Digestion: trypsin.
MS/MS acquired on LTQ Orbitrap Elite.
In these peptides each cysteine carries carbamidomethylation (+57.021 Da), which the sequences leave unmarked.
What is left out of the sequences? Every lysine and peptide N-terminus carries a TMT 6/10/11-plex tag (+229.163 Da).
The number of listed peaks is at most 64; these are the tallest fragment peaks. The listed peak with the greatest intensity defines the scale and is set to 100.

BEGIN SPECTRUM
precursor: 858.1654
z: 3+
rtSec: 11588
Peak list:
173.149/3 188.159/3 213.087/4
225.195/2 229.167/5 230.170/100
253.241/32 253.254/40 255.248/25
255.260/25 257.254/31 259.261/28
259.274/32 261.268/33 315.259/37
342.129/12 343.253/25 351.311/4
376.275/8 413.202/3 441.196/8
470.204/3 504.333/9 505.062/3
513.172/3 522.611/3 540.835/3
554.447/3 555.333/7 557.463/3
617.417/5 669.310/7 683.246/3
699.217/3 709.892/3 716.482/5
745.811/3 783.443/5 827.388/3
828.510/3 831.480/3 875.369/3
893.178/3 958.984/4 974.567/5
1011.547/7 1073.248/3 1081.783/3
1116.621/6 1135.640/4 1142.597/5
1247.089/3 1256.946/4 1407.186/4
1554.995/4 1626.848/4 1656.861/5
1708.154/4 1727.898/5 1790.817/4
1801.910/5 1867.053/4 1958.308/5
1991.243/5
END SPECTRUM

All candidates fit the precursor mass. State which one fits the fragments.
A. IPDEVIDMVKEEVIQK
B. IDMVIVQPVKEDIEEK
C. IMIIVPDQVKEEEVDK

A, i.e. IPDEVIDMVKEEVIQK.

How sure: 99%
Interpreted peaks: 230.170 whole tag; 315.259 a1; 343.253 b1; 376.275 y1; 504.333 y2; 555.333 b3; 617.417 y3; 716.482 y4; 783.443 b5; 974.567 y6; 1011.547 b7; 1142.597 b8